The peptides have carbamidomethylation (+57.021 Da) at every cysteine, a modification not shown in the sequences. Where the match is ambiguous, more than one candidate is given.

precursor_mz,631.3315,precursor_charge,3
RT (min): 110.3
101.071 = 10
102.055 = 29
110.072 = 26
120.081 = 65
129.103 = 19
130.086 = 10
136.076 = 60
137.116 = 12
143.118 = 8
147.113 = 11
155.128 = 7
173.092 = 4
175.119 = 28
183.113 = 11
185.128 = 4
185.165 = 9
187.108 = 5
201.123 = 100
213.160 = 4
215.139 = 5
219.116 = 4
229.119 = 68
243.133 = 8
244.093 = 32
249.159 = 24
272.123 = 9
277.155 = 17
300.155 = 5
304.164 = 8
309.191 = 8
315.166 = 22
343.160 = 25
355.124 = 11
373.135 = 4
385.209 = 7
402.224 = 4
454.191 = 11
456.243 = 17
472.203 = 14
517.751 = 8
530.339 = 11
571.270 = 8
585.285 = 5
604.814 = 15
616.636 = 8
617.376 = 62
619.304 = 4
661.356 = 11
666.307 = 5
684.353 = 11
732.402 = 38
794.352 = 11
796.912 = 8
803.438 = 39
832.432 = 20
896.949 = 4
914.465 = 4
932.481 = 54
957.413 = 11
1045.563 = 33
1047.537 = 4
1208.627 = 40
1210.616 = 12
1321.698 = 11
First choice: VEAGDVIYIEAN(+0.98)SGAVKR, 99%
Modified residues: deamidation on N12
Calculated mass: 1890.9687 Da
Share of listed intensity explained: 74%
Protein: RuvB-like 1 (RUVBL1, Q9Y265)
Residues: 185-202
Organism: Homo sapiens
Neutral mass: 1890.973 Da
Residues whose order the peaks leave open: G4-D5, G14-K17
Peak annotations:
| m/z | ion |
|---|---|
| 201.123 | a2+ |
| 229.119 | b2+ |
| 617.376 | y6+ |
| 136.076 | immonium Y |
| 932.481 | y9+ |
| 1208.627 | y11+ |
| 803.438 | y8+ |
| 732.402 | y7+ |
| 1045.563 | y10+ |
| 244.093 | internal AGD |
| 102.055 | immonium E |
| 175.119 | y1+ |
| 343.160 | internal AGDV |
| 249.159 | internal IY-CO |
| 315.166 | internal SGAV |
| 832.432 | y16++ |
| 277.155 | internal IY |
| 604.814 | y11++ |
| 472.203 | b5+ |
| 684.353 | b7+ |
| 530.339 | y5+ |
| 454.191 | b5-H2O+ |
| 661.356 | y12++ |
| 1321.698 | y12+ |
| 185.165 | internal VI-CO |
| 272.123 | internal GDV |
| 243.133 | internal IE |
| 571.270 | b6+ |
| 309.191 | y6++ |
| 796.912 | y15++ |
| 385.209 | internal GDVI |
| 215.139 | internal IE-CO |
| 300.155 | b3+ |
| 373.135 | internal EAGD |
| 213.160 | internal VI |
| 896.949 | y17++ |
| 402.224 | y8++ |
| 914.465 | y9-H2O+ |

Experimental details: Sample origin: Homo sapiens. Experimental condition: material: formalin-fixed paraffin-embedded tumor tissue; clinical group: diffuse large B-cell lymphoma; mixed: patient tumor and super-SILAC cell line standard; extract: tryptic peptides, strong anion exchange fractionation. The proteins had been digested by trypsin. MS2 fragmentation method: HCD.